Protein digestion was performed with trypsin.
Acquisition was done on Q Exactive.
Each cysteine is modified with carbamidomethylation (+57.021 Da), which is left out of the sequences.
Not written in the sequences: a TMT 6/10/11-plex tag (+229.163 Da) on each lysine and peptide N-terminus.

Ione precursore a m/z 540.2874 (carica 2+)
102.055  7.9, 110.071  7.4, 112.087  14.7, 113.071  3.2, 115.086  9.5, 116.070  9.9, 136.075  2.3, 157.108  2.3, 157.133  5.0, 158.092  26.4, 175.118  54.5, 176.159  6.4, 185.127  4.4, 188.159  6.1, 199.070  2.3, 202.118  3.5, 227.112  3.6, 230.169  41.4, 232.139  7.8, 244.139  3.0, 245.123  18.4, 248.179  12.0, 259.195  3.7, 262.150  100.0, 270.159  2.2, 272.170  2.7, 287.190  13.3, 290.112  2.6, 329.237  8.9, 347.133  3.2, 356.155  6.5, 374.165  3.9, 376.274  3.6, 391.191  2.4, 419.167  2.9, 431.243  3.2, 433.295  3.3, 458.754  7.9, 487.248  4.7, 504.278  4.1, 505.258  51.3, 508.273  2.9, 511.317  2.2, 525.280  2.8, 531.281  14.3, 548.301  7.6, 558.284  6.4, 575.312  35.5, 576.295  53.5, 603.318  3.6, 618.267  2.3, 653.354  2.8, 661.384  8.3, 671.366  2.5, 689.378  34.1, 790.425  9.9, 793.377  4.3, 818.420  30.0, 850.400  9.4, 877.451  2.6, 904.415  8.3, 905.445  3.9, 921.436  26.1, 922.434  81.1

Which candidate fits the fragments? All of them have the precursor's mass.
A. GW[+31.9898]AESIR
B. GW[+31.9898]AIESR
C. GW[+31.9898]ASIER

Answer: B (GW[+31.9898]AIESR). Count of matched b and y ions: 8 for A, 12 for B and 8 for C.

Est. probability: 90%
Annotated peaks: {"175.118": "y1", "262.150": "y2", "391.191": "y3", "504.278": "y4", "575.312": "y5", "793.377": "y6", "287.190": "b1", "505.258": "b2", "576.295": "b3", "689.378": "b4", "818.420": "b5", "905.445": "b6", "157.108": "y1-H2O", "158.092": "y1-NH3", "244.139": "y2-H2O", "245.123": "y2-NH3", "374.165": "y3-NH3", "487.248": "b2-H2O", "558.284": "b3-H2O", "671.366": "b4-H2O", "259.195": "a1", "548.301": "a3", "661.384": "a4", "790.425": "a5", "877.451": "a6", "531.281": "prec-H2O 2+", "157.133": "internal-AI-CO", "185.127": "internal-AI", "290.112": "internal-W[+31.9898]A", "102.055": "E immonium", "112.087": "R-NH3 immonium", "230.169": "cleaved tag"}